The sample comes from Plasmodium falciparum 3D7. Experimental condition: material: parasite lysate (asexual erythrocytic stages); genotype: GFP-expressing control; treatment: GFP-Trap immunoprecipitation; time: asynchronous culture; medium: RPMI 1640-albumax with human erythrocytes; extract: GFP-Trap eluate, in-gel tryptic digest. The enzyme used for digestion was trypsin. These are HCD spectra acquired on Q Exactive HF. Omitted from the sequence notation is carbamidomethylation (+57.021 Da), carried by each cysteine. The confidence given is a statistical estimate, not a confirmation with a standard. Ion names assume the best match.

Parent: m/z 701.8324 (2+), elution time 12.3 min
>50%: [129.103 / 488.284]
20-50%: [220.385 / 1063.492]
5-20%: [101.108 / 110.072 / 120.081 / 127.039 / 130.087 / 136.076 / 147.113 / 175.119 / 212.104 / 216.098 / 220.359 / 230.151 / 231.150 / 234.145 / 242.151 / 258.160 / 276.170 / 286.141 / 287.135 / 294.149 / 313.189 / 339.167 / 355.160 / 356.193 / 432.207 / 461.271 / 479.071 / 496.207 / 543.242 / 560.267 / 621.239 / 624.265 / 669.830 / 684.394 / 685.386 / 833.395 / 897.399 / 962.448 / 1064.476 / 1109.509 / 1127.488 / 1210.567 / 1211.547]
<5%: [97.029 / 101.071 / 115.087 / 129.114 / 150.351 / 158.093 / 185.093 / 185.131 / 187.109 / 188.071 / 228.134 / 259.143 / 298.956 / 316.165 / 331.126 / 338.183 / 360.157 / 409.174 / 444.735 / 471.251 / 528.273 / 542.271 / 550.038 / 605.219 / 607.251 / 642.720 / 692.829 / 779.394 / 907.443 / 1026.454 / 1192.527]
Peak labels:
m/z 147.113: y(1) +K
m/z 294.149: y(2) +M(ox)
m/z 409.174: y(3) +D
m/z 496.207: y(4) +S
m/z 624.265: y(5) +Q
m/z 897.399: y(8) +SSV
m/z 1127.488: y(10) +TE
m/z 276.170: b(2) +KF
m/z 779.394: b(7)
m/z 907.443: b(8) +Q
m/z 1109.509: b(10) +SD
m/z 129.103: y(1)-H2O
m/z 130.087: y(1)-NH3
m/z 230.151: y(2)-CH4SO
m/z 432.207: y(4)-CH4SO
m/z 560.267: y(5)-CH4SO
m/z 833.395: y(8)-CH4SO
m/z 962.448: y(9)-CH4SO
m/z 1063.492: y(10)-CH4SO
m/z 258.160: b(2)-H2O
m/z 259.143: b(2)-NH3
m/z 101.108: a(1)
m/z 669.830: parent-CH4SO^2
m/z 692.829: parent-H2O^2
m/z 331.126: int(QSD)
m/z 101.071: imm Q
m/z 120.081: imm F
Rank 1: KFTESSVQSDM(ox)K
Conf.: 99%
Other possibilities: none
Chemical formula: C58H95N15O23S; Calculated monoisotopic mass: 1401.6446 Da; Mass error: +4.0 ppm; Backbone bonds with an ion: 7 of 11; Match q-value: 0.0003; From protein: Heat shock 70 kDa protein (P11144); Species: Plasmodium falciparum; Measured neutral mass: 1401.650 Da